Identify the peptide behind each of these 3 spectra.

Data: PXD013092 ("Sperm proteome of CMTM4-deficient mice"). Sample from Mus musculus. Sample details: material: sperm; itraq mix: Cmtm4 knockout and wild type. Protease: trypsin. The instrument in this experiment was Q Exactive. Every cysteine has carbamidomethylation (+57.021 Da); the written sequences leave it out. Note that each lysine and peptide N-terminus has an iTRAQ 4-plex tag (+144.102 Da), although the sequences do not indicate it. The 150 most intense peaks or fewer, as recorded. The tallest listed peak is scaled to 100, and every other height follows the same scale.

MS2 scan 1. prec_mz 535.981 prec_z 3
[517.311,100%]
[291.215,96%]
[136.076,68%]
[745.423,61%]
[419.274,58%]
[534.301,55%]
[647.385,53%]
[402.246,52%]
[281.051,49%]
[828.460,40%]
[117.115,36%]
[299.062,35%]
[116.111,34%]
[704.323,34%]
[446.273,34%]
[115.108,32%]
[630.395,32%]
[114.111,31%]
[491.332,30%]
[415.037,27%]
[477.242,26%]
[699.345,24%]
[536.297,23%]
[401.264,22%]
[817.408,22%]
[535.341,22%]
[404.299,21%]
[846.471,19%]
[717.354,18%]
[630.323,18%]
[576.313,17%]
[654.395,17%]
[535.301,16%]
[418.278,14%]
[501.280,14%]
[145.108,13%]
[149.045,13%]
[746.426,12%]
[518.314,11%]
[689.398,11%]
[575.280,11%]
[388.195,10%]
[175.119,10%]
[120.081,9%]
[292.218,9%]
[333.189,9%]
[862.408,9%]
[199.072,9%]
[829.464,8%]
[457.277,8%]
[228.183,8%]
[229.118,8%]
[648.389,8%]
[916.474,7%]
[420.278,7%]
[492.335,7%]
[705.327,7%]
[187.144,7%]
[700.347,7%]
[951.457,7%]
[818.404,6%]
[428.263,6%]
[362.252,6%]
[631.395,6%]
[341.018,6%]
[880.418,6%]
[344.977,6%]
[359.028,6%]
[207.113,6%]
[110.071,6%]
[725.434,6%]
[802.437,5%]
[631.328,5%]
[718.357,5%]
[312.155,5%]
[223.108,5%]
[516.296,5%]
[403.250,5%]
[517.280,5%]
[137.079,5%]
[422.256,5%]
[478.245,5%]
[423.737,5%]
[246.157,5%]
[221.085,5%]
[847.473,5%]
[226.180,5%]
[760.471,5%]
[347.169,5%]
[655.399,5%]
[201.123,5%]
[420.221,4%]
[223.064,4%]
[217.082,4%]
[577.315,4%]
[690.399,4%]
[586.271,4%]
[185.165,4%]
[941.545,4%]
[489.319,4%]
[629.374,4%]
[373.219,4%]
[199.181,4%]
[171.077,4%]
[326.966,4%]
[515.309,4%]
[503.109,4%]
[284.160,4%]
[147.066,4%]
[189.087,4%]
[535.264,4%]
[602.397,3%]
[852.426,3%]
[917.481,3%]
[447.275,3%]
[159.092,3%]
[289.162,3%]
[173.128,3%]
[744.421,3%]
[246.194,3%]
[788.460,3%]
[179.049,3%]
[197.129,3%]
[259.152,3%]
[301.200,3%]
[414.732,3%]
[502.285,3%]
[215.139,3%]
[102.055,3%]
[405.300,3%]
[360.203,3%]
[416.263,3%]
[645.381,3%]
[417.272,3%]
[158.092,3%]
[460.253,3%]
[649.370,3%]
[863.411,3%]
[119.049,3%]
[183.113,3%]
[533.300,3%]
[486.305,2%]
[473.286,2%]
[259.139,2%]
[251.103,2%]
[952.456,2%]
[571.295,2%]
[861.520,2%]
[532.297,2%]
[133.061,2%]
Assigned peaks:
tag reporter 114.111
tag reporter 115.108
tag reporter 116.111
tag reporter 117.115
tag ion 145.108
internal SI-CO 173.128
internal SI-H2O 183.113
internal TI-CO 187.144
internal DT-CO 189.087
internal TI-H2O 197.129
internal DT-H2O 199.072
internal SI 201.123
internal TI 215.139
internal DT 217.082
internal ID 229.118
b1 246.157
y3-NH3²⁺ 259.139
y1 291.215
y1 13C 292.218
b2 333.189
y2-H2O 401.264
y2-NH3 402.246
y2-NH3 13C 403.250
a3 418.278
y2 419.274
y2 13C 420.278
y6-H2O²⁺ 422.256
b3-H2O 428.263
b3 446.273
b3 13C 447.275
a4 489.319
y3-NH3 517.280
b4 517.311
b4 13C 518.314
y3 534.301
y3 13C 535.301
a5 602.397
y4-H2O 629.374
b5 630.395
b5 13C 631.395
y4 647.385
y4 13C 648.389
b6 745.423
b6 13C 746.426
y5 760.471
b7-H2O 828.460
b7-H2O 13C 829.464
b7 846.471
b7 13C 847.473
y6 861.520
b8-H2O 941.545
Potential peptides:
#1 TSIAIDTIIN(deam)QK (prob. 0.99)

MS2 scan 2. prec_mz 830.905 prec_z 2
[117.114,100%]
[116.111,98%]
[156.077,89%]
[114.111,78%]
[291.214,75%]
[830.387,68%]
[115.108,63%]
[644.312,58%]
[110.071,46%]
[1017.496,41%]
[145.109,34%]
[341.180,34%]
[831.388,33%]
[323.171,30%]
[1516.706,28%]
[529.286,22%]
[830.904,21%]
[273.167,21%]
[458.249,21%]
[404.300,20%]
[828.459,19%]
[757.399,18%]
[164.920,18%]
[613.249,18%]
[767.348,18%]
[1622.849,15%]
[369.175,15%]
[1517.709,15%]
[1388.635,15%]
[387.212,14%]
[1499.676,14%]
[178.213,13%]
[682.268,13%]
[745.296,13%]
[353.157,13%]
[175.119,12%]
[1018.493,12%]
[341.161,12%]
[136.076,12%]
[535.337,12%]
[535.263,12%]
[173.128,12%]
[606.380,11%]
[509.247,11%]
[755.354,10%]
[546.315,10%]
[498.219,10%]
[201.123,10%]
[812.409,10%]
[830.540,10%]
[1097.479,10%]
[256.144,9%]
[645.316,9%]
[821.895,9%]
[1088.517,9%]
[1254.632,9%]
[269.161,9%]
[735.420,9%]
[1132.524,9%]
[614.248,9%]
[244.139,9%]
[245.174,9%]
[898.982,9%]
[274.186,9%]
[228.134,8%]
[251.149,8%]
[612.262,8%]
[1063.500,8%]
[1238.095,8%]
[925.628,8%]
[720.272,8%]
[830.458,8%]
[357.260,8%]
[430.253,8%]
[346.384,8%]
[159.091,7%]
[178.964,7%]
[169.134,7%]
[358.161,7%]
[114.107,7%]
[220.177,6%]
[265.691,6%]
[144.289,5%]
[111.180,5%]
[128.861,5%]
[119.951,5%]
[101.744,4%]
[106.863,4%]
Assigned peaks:
tag reporter 114.107
tag reporter 114.111
tag reporter 115.108
tag reporter 116.111
tag reporter 117.114
tag ion 145.109
a1 245.174
b1 273.167
y1-NH3 274.186
y1 291.214
b2 387.212
y2 404.300
a3 430.253
b3 458.249
y7²⁺ 509.247
b4 529.286
y3 535.337
y4 606.380
b5 644.312
b5 13C 645.316
y5-H2O 755.354
b6 757.399
parent-H2O²⁺ 821.895
parent²⁺ 830.904
y7 1017.496
y7 13C 1018.493
y8 1132.524
y11 1388.635
Potential peptides:
#1 QNAADIMEAMLK + a potassium ion in place of a proton (+37.956 Da) (site open) (prob. 0.90)

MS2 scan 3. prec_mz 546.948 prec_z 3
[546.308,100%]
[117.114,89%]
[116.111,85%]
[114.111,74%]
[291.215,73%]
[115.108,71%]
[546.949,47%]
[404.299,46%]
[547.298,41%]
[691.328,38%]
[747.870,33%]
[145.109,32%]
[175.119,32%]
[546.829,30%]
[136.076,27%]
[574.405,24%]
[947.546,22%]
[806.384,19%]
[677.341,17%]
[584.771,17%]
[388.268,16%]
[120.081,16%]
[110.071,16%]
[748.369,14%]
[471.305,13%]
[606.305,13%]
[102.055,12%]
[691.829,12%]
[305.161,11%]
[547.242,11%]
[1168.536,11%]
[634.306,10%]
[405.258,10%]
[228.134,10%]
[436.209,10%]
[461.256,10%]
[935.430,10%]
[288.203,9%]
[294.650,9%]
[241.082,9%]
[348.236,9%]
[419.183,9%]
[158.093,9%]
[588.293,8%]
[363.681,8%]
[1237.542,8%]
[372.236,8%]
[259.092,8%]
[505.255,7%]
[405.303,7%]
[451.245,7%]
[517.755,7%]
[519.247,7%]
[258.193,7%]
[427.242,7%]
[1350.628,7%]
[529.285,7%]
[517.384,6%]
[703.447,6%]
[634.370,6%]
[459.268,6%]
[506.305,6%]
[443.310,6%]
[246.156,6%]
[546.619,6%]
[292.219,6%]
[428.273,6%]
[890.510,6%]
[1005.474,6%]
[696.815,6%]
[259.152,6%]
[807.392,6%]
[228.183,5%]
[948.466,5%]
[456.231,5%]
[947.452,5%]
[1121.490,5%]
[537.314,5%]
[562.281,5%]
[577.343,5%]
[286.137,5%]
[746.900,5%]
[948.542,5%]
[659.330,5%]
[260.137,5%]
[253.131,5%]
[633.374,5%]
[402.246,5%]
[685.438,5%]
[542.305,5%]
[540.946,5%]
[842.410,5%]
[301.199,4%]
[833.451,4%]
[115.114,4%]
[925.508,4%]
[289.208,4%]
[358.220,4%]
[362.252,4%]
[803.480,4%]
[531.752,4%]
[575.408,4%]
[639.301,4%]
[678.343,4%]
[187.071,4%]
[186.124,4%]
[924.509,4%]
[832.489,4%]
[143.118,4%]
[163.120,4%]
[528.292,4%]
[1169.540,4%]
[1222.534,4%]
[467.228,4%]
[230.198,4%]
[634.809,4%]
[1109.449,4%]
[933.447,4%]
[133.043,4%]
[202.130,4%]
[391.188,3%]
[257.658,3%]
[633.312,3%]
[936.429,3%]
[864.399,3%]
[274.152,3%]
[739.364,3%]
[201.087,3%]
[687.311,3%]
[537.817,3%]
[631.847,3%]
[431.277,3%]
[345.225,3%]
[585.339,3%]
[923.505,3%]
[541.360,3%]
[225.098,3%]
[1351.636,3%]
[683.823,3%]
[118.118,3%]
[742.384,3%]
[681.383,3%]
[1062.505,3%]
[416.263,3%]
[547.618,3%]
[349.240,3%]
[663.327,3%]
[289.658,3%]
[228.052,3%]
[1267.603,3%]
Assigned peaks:
tag reporter 114.111
tag reporter 115.108
tag reporter 115.114
tag reporter 116.111
tag reporter 117.114
tag reporter 13C 118.118
imm Y 136.076
tag ion 145.109
a1 230.198
b1 258.193
y1 291.215
y1 13C 292.219
y2 348.236
y2 13C 349.240
b2 372.236
y3 405.258
a3 443.310
b3 471.305
y4 506.305
parent-H2O³⁺ 540.946
parent³⁺ 546.949
y5 577.343
y9²⁺ 584.771
y10²⁺ 634.306
b4 634.370
y10²⁺ 13C 634.809
y11²⁺ 691.328
y11²⁺ 13C 691.829
y7 842.410
y8 1005.474
b7 1062.505
y9 1168.536
y9 13C 1169.540
y10 1267.603
Potential peptides:
#1 INVYYNEATGGK and a sodium ion in place of a proton (+21.982 Da), position not fixed by the fragments (prob. 0.90)